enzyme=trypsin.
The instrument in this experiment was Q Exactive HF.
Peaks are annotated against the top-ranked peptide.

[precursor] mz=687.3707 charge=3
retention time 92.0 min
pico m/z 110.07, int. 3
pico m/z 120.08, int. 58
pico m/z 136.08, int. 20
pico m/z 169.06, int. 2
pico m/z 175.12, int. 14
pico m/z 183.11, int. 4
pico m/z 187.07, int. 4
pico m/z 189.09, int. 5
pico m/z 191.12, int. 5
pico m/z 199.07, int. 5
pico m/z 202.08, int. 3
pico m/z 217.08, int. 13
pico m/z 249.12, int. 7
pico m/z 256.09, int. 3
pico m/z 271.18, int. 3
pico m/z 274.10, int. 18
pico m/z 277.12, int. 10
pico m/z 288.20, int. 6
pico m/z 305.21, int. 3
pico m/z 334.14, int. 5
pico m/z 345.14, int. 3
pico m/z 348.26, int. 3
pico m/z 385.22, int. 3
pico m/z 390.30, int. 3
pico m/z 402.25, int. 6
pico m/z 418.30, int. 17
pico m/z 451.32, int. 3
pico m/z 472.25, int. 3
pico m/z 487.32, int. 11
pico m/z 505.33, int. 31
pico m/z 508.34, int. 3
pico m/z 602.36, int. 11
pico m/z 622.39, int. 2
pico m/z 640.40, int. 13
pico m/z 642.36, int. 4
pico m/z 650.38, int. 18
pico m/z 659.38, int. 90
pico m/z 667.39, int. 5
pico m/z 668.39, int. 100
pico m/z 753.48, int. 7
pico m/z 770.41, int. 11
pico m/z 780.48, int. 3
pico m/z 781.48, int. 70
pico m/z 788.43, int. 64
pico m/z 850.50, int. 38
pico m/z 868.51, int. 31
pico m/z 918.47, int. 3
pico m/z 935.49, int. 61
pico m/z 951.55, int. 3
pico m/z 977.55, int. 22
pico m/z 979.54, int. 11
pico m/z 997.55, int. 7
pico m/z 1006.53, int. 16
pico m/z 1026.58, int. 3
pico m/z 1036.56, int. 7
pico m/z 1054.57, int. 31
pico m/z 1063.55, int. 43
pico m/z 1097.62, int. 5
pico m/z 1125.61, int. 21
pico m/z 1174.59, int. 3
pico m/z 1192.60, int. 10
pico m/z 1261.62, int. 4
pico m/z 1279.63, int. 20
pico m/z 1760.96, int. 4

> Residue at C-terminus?
R = arginine.

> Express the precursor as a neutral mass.
2059.090 Da, the result of (m/z minus 1.00728) times 3.

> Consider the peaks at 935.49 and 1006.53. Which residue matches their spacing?
Spacing 71.04 -> alanine (A), residue mass 71.04.

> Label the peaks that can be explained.
ion	m/z
y1 +R	175.12
y2 +L	288.20
y3 +N	402.25
y5 +LS	602.36
y6 +G	659.38
y7 +E	788.43
y8 +F	935.49
y9 +A	1006.53
y10 +G	1063.55
y11 +E	1192.60
y12 +S	1279.63
b1 +[TMTpro]-L	418.30
b2 +S	505.33
b3 +Y	668.39
b4 +I	781.48
b5 +S	868.51
b6 +E	997.55
b7 +G	1054.57
b8 +A	1125.61
y2-NH3	271.18
y3-NH3	385.22
y4-NH3	472.25
y6-NH3	642.36
y7-H2O	770.41
y8-NH3	918.47
y11-H2O	1174.59
y12-H2O	1261.62
b2-H2O	487.32
b3-H2O	650.38
b5-H2O	850.50
b6-H2O	979.54
b7-H2O	1036.56
a1	390.30
a3	640.40
a4	753.48
a7	1026.58
a8	1097.62
EG-H2O internal	169.06
EG internal	187.07
SE-CO internal	189.09
SE-H2O internal	199.07
SN internal	202.08
SE internal	217.08
FE-CO internal	249.12
SEG-H2O internal	256.09
SEG internal	274.10
FE internal	277.12
FEG internal	334.14
SEGA internal	345.14
immonium F	120.08
immonium Y	136.08
tag ion	305.21

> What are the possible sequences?
[TMTpro]-LSYISEGAFEGLSNLR - very strong, 99%

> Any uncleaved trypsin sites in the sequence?
There are none.